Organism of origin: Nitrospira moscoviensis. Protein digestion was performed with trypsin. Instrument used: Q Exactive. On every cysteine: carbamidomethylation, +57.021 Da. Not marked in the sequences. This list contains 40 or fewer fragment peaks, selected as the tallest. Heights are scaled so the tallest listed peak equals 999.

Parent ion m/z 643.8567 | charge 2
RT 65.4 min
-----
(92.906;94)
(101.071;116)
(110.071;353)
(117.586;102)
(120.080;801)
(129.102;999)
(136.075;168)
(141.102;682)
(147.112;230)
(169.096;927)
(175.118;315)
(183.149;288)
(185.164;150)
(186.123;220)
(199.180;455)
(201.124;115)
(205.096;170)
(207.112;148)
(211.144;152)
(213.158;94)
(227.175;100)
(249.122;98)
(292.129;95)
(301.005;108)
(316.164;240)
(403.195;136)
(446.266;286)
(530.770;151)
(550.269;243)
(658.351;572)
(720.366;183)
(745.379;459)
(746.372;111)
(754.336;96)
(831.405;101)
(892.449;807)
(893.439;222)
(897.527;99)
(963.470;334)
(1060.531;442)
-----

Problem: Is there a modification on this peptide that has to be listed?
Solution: The answer is no.

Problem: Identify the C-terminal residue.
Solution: Arginine, symbol R.

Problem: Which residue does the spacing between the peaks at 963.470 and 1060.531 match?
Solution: Spacing 97.061 -> proline (P), residue mass 97.053.

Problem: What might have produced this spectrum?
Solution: ILPAFSPDLSAR
Confidence: confident, 99%
Next best: n/a

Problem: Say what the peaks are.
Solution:
m/z 120.080: F immonium
m/z 141.102: PA-CO internal
m/z 169.096: PA internal
m/z 175.118: y1
m/z 183.149: LP-CO internal
m/z 199.180: a2
m/z 201.124: LS internal
m/z 211.144: LP internal
m/z 227.175: b2
m/z 316.164: y3-NH3
m/z 403.195: PAFS internal
m/z 446.266: y4
m/z 530.770: y10²⁺
m/z 658.351: y6
m/z 745.379: y7
m/z 892.449: y8
m/z 963.470: y9
m/z 1060.531: y10

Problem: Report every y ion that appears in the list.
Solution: y1, y4, y6, y7, y8, y9 and y10.

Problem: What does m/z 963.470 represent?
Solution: The ion y9 gives the peak at m/z 963.470; it corresponds to the last 9 residues (AFSPDLSAR), charge 1+.

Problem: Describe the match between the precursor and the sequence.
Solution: theoretical_mz=643.8588; error=-3.3 ppm.

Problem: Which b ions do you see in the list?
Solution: b2.